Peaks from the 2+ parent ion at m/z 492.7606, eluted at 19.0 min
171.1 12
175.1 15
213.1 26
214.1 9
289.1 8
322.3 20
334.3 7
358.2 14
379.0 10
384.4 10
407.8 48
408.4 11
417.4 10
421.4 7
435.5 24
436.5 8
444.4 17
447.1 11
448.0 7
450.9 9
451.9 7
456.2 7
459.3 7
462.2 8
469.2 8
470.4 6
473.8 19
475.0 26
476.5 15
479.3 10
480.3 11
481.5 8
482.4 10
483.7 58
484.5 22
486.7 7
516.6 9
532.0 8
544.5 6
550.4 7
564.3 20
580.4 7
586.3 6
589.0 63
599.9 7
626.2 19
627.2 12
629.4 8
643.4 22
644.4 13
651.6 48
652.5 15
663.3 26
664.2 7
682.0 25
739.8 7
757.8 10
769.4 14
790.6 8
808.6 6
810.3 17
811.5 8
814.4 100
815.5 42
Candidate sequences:
1. GIYSEIFR (very high)
Theoretical neutral mass: 983.5076 Da
Cleavages seen: 6 of 7
Neutral mass: 983.507 Da
Ions assigned:
- 171.1: b2
- 175.1: y1
- 322.3: y2
- 334.3: b3
- 407.8: y6^2
- 421.4: b4
- 435.5: y3
- 436.5: y3 isotope
- 483.7: prec-H2O^2
- 550.4: b5
- 564.3: y4
- 651.6: y5
- 652.5: y5 isotope
- 663.3: b6
- 664.2: b6 isotope
- 810.3: b7
- 811.5: b7 isotope
- 814.4: y6
- 815.5: y6 isotope

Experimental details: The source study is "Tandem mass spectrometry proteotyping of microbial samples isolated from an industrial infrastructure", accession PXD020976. Microbial isolates from water of two industrial radionuclide storage pools were cultured and identified by tandem mass spectrometry proteotyping (phylopeptidomics). Each isolate proteome was analysed to determine its taxonomy, with no experimental comparison between conditions. Proteolysis was carried out with trypsin. Measurements were performed with LTQ Orbitrap as the instrument. Fragments were measured at unit resolution, so match them within 0.5 m/z.